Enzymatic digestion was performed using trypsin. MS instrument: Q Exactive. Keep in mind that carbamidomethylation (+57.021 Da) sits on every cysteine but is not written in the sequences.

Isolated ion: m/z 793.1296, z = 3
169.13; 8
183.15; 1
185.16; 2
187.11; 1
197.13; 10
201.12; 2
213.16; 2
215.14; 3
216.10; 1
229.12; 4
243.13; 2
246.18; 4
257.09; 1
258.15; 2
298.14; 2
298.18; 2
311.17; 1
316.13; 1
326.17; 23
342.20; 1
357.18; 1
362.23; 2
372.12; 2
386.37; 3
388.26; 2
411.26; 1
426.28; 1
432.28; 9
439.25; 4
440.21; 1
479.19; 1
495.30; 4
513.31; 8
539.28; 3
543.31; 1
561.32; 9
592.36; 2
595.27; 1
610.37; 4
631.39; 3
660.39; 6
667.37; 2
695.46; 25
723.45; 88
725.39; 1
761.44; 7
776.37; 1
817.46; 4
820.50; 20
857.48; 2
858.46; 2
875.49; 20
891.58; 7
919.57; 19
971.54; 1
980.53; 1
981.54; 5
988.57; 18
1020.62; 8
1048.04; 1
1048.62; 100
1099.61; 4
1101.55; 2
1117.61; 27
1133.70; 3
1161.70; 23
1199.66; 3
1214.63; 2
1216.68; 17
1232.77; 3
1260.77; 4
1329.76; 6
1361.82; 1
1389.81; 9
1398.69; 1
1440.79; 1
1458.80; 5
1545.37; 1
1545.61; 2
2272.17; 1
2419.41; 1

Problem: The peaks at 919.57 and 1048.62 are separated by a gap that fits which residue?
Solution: The interval measures 129.05 and matches glutamate (E), residue mass 129.04.

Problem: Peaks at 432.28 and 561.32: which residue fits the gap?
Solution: The interval measures 129.04 and matches glutamate (E), residue mass 129.04.

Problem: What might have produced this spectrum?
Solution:
  RVVASPLPVEIVELNTVESVVK: 0.99

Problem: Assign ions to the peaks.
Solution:
169.13  internal-PV-CO
185.16  internal-IV-CO
187.11  internal-SV
197.13  internal-PV
201.12  internal-TV
213.16  internal-IV
215.14  internal-EI-CO
216.10  internal-NT
229.12  internal-VE
243.13  internal-EI
246.18  y2
258.15  internal-VAS
298.18  internal-SPL
326.17  internal-PVE
342.20  internal-VEI
357.18  internal-ELN
362.23  b7++
426.28  b4
432.28  y4
439.25  internal-LPVE
495.30  b5-H2O
513.31  b5
543.31  y5-H2O
561.32  y5
592.36  b6-H2O
610.37  b6
660.39  y6
667.37  internal-PVEIVE
695.46  a7
723.45  b7
761.44  y7
820.50  b8
857.48  y8-H2O
858.46  y8-NH3
875.49  y8
891.58  a9
919.57  b9
971.54  y9-NH3
988.57  y9
1020.62  a10
1048.62  b10
1099.61  y10-H2O
1117.61  y10
1133.70  a11
1161.70  b11
1199.66  y11-NH3
1216.68  y11
1232.77  a12
1260.77  b12
1329.76  y12
1361.82  a13
1389.81  b13
1440.79  y13-H2O
1458.80  y13

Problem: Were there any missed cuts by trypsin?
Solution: Yes: after R1 (1 in all).

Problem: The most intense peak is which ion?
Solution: m/z 1048.62 is assigned as b10, that is, the first 10 residues (RVVASPLPVE), charge 1+.